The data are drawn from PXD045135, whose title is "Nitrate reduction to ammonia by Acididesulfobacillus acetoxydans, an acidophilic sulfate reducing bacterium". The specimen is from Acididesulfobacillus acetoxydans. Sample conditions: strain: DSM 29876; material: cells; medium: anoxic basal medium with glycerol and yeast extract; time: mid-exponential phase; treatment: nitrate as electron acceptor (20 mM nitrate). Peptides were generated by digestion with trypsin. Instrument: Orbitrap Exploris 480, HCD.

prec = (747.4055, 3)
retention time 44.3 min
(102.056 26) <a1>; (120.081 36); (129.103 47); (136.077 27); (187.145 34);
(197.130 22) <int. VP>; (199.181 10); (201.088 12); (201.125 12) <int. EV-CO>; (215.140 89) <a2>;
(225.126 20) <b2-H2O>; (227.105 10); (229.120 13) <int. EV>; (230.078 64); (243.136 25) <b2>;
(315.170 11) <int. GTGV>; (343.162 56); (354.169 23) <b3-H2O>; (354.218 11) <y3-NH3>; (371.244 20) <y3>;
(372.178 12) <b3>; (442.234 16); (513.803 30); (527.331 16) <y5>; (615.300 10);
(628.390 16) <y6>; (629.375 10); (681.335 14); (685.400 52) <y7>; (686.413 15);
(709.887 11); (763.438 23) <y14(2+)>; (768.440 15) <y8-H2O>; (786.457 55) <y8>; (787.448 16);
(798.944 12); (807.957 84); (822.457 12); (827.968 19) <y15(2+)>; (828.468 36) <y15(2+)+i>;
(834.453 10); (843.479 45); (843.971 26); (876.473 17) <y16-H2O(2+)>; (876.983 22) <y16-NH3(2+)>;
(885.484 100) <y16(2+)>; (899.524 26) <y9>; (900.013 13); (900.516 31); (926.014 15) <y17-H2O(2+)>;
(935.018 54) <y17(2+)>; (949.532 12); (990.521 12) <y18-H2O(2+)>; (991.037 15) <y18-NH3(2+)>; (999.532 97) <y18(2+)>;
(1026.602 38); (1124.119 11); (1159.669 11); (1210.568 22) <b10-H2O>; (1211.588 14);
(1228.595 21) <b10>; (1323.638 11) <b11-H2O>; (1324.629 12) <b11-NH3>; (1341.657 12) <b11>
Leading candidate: ELEVDEEIRDILTGTGVPVR
Match confidence: almost certain
Modified residues: none
Calculated mass: 2239.1696 Da
Error: +11.2 ppm
Explained intensity: 56%
Cleavages seen: 12 of 19
Species: Acididesulfobacillus acetoxydans